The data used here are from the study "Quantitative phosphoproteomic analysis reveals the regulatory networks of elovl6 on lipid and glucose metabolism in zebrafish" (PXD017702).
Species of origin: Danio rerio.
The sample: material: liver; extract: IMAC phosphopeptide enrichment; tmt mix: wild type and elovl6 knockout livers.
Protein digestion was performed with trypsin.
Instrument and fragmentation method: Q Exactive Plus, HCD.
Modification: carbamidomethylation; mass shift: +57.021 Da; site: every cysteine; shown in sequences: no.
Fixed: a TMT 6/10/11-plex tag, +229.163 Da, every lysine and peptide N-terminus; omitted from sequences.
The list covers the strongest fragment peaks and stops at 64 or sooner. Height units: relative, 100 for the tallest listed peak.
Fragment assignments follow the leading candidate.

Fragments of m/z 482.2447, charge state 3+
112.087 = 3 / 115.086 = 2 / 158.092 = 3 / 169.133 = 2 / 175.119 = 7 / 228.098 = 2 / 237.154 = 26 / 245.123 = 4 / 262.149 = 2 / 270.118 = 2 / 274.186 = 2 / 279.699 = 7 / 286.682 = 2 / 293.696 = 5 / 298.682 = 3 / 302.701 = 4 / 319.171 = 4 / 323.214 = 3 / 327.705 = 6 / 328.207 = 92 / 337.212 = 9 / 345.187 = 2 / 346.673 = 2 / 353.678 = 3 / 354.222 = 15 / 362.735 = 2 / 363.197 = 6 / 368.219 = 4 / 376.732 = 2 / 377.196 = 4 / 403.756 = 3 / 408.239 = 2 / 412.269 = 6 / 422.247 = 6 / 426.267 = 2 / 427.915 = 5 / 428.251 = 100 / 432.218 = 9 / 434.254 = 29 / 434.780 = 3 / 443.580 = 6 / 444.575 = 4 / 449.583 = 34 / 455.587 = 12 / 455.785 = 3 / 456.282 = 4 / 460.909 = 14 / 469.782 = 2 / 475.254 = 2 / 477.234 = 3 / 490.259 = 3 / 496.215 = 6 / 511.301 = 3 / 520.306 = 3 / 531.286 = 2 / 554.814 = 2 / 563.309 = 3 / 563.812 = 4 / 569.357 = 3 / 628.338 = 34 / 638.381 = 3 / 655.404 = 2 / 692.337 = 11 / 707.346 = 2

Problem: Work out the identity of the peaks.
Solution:
mz,ion
175.119,y1
262.149,y2
496.215,y4
692.337,y6
346.673,y6++
237.154,b2++
293.696,b3++
377.196,b4++
475.254,b6++
158.092,y1-NH3
245.123,y2-NH3
345.187,y3-CH4SO
432.218,y4-CH4SO
531.286,y5-CH4SO
628.338,y6-CH4SO
569.357,b3-NH3
655.404,b4-H3PO4
328.207,b4-H3PO4++
376.732,b5-H3PO4++
426.267,b6-H3PO4++
469.782,b7-H3PO4++
449.583,prec-H3PO4+++
460.909,prec-CH4SO+++
112.087,imm R-NH3

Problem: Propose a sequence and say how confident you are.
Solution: SRLS[Phospho]PVSM[Oxidation]SR (99%)